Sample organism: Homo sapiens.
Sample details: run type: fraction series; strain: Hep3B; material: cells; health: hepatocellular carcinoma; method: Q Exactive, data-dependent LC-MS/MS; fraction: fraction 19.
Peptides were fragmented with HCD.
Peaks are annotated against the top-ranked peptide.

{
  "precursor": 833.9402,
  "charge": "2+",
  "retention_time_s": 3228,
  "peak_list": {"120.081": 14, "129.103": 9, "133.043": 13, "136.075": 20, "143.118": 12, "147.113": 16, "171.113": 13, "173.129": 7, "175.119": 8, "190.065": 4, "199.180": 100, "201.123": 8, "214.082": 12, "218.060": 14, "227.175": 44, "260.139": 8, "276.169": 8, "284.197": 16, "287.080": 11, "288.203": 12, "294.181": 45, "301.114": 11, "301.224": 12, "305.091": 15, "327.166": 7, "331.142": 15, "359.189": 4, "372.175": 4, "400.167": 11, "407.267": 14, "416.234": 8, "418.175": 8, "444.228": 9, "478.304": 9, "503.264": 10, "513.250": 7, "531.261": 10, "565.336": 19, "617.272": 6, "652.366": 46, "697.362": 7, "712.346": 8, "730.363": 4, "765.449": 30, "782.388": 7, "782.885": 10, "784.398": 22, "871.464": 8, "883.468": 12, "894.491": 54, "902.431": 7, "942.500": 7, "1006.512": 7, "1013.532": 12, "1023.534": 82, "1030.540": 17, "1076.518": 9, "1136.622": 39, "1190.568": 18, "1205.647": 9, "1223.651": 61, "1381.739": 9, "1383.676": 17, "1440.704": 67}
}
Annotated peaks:
ion	m/z
immonium F	120.081
y1-H2O	129.103
immonium C(cam)	133.043
internal-LG-CO	143.118
y1	147.113
internal-LG	171.113
internal-SL-CO	173.129
internal-GC[Carbamidomethyl]-CO	190.065
a2	199.180
internal-SL	201.123
internal-GC[Carbamidomethyl]	218.060
b2	227.175
y2-H2O	276.169
b3	284.197
internal-GC[Carbamidomethyl]S-H2O	287.080
y2	294.181
internal-GC[Carbamidomethyl]S	305.091
internal-LGC[Carbamidomethyl]	331.142
internal-LEE	372.175
y3	407.267
a4	416.234
internal-LGC[Carbamidomethyl]S	418.175
b4	444.228
y4	478.304
y9-H2O++	503.264
b5-H2O	513.250
b5	531.261
y5	565.336
y6	652.366
y13-NH3++	712.346
y7	765.449
y8	894.491
b8	902.431
y9-NH3	1006.512
y9	1023.534
y10	1136.622
y11-H2O	1205.647
y11	1223.651
y12	1383.676
y13	1440.704
Candidates:
1) LLGC[Carbamidomethyl]SLEELSSAIFK [high, 99%]
Modifications: carbamidomethylation on C4
Calculated monoisotopic mass: 1665.8648 Da
Explained intensity: 78%